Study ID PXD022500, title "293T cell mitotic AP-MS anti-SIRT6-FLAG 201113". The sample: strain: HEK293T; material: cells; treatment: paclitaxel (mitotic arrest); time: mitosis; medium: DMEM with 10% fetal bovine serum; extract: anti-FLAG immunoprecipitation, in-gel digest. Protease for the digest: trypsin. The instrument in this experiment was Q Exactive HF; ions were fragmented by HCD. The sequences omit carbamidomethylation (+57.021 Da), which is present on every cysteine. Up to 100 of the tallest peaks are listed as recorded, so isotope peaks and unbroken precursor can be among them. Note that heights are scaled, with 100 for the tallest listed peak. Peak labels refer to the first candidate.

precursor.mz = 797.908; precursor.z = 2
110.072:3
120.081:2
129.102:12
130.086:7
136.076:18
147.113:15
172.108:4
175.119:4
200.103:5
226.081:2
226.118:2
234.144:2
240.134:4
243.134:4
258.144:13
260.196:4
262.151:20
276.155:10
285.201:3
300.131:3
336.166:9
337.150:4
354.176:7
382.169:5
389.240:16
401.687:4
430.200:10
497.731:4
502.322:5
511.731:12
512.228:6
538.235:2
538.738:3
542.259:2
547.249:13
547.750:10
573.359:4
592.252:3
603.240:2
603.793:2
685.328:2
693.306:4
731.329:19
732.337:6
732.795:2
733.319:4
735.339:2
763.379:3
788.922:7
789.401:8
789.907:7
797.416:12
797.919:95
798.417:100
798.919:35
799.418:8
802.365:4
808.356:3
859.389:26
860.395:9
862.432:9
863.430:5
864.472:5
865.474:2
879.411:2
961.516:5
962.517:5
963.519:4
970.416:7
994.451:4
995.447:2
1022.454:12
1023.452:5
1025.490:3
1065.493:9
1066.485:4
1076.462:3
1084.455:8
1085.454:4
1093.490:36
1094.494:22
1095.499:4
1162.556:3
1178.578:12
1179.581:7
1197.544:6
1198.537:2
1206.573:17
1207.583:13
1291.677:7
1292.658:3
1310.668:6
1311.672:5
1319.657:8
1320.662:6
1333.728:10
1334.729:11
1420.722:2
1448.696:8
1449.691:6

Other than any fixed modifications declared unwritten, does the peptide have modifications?
Negative.

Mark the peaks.
m/z 147.113: y1
m/z 276.155: y2
m/z 389.240: y3
m/z 502.322: y4
m/z 573.359: y5
m/z 864.472: y8
m/z 731.329: b7
m/z 802.365: b8
m/z 401.687: b8^2
m/z 859.389: b9
m/z 430.200: b9^2
m/z 1022.454: b10
m/z 511.731: b10^2
m/z 1093.490: b11
m/z 547.249: b11^2
m/z 1206.573: b12
m/z 603.793: b12^2
m/z 1319.657: b13
m/z 1448.696: b14
m/z 129.102: y1-H2O
m/z 130.086: y1-NH3
m/z 258.144: y2-H2O
m/z 1076.462: b11-NH3
m/z 538.738: b11-NH3^2
m/z 994.451: a10
m/z 1065.493: a11
m/z 1178.578: a12
m/z 789.401: prec-NH3^2
m/z 243.134: int LE
m/z 136.076: imm Y
m/z 547.750: b11^2 M+1
m/z 732.337: b7 M+1
m/z 789.907: prec-NH3^2 M+1
m/z 860.395: b9 M+1
m/z 865.474: y8 M+1
m/z 995.447: a10 M+1
m/z 1023.452: b10 M+1
m/z 1094.494: b11 M+1
m/z 1095.499: b11 M+2
m/z 1179.581: a12 M+1
m/z 1207.583: b12 M+1
m/z 1320.662: b13 M+1
m/z 1449.691: b14 M+1

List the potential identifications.
RESATADAGYAILEK (99%)

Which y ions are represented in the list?
y1, y2, y3, y4, y5 and y8.